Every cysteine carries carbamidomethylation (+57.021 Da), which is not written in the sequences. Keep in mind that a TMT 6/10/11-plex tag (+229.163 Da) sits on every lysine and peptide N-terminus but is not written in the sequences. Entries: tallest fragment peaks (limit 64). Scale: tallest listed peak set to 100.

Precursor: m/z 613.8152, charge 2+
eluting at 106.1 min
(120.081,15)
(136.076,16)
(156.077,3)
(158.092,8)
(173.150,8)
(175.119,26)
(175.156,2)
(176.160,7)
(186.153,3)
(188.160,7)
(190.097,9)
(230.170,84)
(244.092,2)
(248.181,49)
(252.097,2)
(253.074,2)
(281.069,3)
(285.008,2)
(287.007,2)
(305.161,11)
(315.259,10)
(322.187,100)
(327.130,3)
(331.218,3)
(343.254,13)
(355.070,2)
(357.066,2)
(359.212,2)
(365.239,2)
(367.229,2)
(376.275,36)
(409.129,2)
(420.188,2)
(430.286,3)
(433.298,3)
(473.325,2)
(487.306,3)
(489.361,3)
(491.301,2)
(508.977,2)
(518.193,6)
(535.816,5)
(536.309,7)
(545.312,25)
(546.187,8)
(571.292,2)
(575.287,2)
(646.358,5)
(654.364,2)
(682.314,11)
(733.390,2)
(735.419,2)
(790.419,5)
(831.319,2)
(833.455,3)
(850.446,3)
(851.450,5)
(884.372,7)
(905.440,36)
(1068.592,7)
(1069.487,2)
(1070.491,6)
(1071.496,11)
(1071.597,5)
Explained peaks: 175.119 y1 +R, 322.187 y2 +F, 682.314 y6, 884.372 y8 +SD, 343.254 b1 +I, 430.286 b2 +S, 545.312 b3 +D, 646.358 b4 +T, 733.390 b5 +S, 790.419 b6 +G, 905.440 b7 +D, 158.092 y1-NH3, 305.161 y2-NH3, 420.188 y3-NH3, 315.259 a1, 120.081 immonium F, 230.170 tag ion
Top candidate: ISDTSGDFR
Probability: 99%
Close rivals: n/a
Theoretical neutral mass: 1225.6142 Da
Error: +1.4 ppm
Matched intensity: 58%
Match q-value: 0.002
Precursor neutral mass: 1225.616 Da
Specificity: one end was not made by the enzyme
Order not fixed by the main ion series: none

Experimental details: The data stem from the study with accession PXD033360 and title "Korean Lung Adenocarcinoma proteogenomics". Organism of origin: Homo sapiens. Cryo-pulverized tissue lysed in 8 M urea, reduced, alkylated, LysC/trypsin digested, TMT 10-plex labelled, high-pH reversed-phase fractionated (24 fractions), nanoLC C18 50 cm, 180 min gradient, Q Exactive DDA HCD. Conditions of this sample: material: lung tissue; clinical group: never-smoker lung adenocarcinoma without EGFR or ALK alteration; extract: tryptic peptides, high-pH reversed-phase fraction, global proteome; fraction: 2. Cleaved with trypsin. Instrument: Q Exactive; fragmentation: HCD.